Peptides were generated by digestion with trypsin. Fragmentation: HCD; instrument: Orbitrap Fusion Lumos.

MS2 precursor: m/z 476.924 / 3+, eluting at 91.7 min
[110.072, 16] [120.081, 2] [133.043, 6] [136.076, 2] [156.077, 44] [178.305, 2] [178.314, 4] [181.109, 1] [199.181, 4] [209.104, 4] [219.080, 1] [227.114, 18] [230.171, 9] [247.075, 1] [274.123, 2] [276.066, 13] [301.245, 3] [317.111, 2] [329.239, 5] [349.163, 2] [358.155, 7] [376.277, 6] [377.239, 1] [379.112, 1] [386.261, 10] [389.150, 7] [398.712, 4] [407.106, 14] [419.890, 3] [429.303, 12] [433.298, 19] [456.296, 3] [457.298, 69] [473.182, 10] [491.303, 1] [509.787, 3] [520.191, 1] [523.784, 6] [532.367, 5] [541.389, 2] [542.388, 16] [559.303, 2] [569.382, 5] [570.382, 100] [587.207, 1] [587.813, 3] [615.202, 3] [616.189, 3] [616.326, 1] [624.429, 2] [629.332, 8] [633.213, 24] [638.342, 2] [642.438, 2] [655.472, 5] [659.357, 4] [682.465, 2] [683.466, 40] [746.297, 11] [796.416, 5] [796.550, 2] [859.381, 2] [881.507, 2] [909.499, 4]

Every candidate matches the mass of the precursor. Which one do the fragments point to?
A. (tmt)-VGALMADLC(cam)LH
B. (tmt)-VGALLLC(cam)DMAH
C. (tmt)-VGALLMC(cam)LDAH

B, that is, (tmt)-VGALLLC(cam)DMAH.

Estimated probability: 0.99
What each peak is: 156.08 [y1+]; 227.11 [y2+]; 358.16 [y3+]; 473.18 [y4+]; 633.21 [y5+]; 317.11 [y5++]; 746.30 [y6+]; 859.38 [y7+]; 329.24 [b1+]; 386.26 [b2+]; 457.30 [b3+]; 570.38 [b4+]; 683.47 [b5+]; 796.55 [b6+]; 209.10 [y2-H2O+]; 615.20 [y5-H2O+]; 301.25 [a1+]; 429.30 [a3+]; 542.39 [a4+]; 655.47 [a5+]; 219.08 [internal DM-CO]; 247.08 [internal DM]; 274.12 [internal LC(cam)]; 276.07 [internal C(cam)D]; 389.15 [internal LC(cam)D]; 407.11 [internal C(cam)DM]; 520.19 [internal LC(cam)DM]; 110.07 [imm. H]; 133.04 [imm. C(cam)]; 230.17 [tag ion]